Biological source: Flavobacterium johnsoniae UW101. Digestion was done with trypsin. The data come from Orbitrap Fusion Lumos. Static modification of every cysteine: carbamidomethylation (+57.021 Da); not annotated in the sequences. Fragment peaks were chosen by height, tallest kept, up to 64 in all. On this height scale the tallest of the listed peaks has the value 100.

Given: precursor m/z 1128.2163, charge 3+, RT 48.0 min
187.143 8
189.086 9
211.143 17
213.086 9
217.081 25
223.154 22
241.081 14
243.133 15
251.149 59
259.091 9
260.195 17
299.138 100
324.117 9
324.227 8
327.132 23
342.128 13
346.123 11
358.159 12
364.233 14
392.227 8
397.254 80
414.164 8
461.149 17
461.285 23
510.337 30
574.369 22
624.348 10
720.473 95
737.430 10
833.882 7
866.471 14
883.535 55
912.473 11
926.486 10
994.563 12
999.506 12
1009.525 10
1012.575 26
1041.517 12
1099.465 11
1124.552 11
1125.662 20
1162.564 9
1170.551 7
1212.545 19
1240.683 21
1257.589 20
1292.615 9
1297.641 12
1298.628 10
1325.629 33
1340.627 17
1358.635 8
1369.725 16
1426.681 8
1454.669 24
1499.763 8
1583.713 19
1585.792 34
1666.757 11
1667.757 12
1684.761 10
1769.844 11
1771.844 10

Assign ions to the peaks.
{"189.086": "internal SE-CO", "211.143": "internal PI", "217.081": "internal SE", "223.154": "internal IH-CO", "241.081": "internal EE-H2O", "243.133": "internal LE", "251.149": "internal IH", "259.091": "internal EE", "260.195": "y2", "299.138": "a2", "324.227": "internal PII", "327.132": "b2", "346.123": "internal SEE", "358.159": "internal EDL", "364.233": "internal IIH", "397.254": "y3", "414.164": "b3", "461.149": "internal SEED", "461.285": "internal PIIH", "510.337": "y4", "574.369": "internal PIIHL", "720.473": "y6", "833.882": "b14-H2O 2+", "883.535": "y7", "994.563": "y8-H2O", "1012.575": "y8", "1099.465": "b9", "1125.662": "y9", "1212.545": "b10", "1240.683": "y10", "1297.641": "a11", "1325.629": "b11", "1369.725": "y11", "1426.681": "a12", "1454.669": "b12", "1583.713": "b13", "1585.792": "y13", "1666.757": "b14-H2O", "1667.757": "b14-H2O 13C", "1684.761": "b14"}

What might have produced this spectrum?
1. YYSEN[Deamidated]GLRDLLEETISEEDLEYPIIHLK (fairly high, 90%)

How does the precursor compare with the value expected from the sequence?
m/z calculated: 1128.2241. Resulting error: -6.9 ppm.

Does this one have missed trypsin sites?
1: after R8.